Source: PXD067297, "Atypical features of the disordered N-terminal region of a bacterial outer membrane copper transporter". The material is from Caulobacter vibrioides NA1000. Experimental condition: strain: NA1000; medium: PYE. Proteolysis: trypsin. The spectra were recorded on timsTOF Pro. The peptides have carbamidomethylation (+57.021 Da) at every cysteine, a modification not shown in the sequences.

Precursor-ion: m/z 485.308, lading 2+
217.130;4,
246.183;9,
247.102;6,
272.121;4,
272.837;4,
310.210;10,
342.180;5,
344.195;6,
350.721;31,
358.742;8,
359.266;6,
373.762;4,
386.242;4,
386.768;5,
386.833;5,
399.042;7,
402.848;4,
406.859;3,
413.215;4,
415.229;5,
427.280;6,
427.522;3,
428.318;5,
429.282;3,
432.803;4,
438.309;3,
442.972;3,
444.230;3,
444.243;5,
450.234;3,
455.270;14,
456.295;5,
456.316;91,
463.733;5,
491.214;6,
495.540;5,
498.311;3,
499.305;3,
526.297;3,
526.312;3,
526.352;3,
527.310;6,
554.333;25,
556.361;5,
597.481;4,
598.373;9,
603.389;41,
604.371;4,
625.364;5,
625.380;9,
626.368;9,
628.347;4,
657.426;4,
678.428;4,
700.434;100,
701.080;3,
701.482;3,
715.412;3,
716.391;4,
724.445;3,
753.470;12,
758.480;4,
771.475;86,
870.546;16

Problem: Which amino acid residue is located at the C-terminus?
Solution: K = lysine.

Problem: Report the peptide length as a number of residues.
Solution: A total of 9 residues.

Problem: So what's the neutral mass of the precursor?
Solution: 968.601 Da, found by subtracting 1.00728 from the m/z and multiplying the difference by 2.

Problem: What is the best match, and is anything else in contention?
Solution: VVAPFPIVK
Match confidence: firm, 99%

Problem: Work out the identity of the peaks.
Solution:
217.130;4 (unassigned),
246.183;9 (y2),
247.102;6 (unassigned),
272.121;4 (unassigned),
272.837;4 (unassigned),
310.210;10 (int. PIV),
342.180;5 (int. PFP),
344.195;6 (unassigned),
350.721;31 (y6++),
358.742;8 (unassigned),
359.266;6 (y3),
373.762;4 (unassigned),
386.242;4 (y7++),
386.768;5 (unassigned),
386.833;5 (unassigned),
399.042;7 (unassigned),
402.848;4 (unassigned),
406.859;3 (unassigned),
413.215;4 (unassigned),
415.229;5 (unassigned),
427.280;6 (unassigned),
427.522;3 (unassigned),
428.318;5 (unassigned),
429.282;3 (unassigned),
432.803;4 (unassigned),
438.309;3 (y4-H2O),
442.972;3 (unassigned),
444.230;3 (unassigned),
444.243;5 (unassigned),
450.234;3 (unassigned),
455.270;14 (unassigned),
456.295;5 (unassigned),
456.316;91 (y4),
463.733;5 (unassigned),
491.214;6 (unassigned),
495.540;5 (unassigned),
498.311;3 (unassigned),
499.305;3 (unassigned),
526.297;3 (unassigned),
526.312;3 (unassigned),
526.352;3 (unassigned),
527.310;6 (unassigned),
554.333;25 (int. PFPIV),
556.361;5 (unassigned),
597.481;4 (unassigned),
598.373;9 (unassigned),
603.389;41 (y5),
604.371;4 (unassigned),
625.364;5 (unassigned),
625.380;9 (unassigned),
626.368;9 (unassigned),
628.347;4 (unassigned),
657.426;4 (unassigned),
678.428;4 (unassigned),
700.434;100 (y6),
701.080;3 (unassigned),
701.482;3 (unassigned),
715.412;3 (unassigned),
716.391;4 (unassigned),
724.445;3 (b7),
753.470;12 (unassigned),
758.480;4 (unassigned),
771.475;86 (y7),
870.546;16 (y8)